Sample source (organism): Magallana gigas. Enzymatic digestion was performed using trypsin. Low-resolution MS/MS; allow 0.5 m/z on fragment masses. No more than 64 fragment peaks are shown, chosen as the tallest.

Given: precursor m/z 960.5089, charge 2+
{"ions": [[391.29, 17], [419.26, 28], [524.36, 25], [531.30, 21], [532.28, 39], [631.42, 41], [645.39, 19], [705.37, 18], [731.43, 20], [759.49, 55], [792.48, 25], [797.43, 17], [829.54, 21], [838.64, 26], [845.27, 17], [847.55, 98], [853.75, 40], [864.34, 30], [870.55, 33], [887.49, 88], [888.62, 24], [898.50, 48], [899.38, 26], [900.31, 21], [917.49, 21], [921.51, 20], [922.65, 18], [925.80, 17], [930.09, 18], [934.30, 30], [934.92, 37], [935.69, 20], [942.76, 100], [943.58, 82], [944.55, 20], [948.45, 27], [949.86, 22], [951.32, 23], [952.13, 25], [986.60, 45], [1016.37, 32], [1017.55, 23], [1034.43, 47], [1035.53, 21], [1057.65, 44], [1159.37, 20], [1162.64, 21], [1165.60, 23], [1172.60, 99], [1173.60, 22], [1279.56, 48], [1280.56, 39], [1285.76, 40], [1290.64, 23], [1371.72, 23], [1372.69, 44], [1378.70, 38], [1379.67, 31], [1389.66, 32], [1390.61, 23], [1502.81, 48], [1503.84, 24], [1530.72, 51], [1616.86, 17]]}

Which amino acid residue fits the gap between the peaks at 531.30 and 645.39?
The match is asparagine (N): gap 114.09, residue mass 114.04.

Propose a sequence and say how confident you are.
TIITIVNDEEFNGLVSR [almost certain]

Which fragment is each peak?
y5 = 531.30, y6 +N = 645.39, y7 +F = 792.48, y8 +E = 921.51, y10 +DE = 1165.60, y11 +N = 1279.56, y12 +V = 1378.70, y15^2 +ITI = 853.75, b8 = 870.55, b12 = 1389.66, b5-H2O = 524.36, b12-H2O = 1371.72, parent-H2O^2 = 951.32, y11 iso1 = 1280.56, y12 iso1 = 1379.67, b12 iso1 = 1390.61

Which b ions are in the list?
b8 and b12.

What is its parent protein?
Sodium/calcium exchanger 3 (CGI_10016450, K1RGC9), residues 573 to 589; it is shared, with other genes numbering 2.

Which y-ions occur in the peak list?
y5, y6, y7, y8, y10, y11, y12 and y15.

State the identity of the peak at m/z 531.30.
m/z 531.30 is identified as y5, representing the last 5 residues (GLVSR), charge 1+.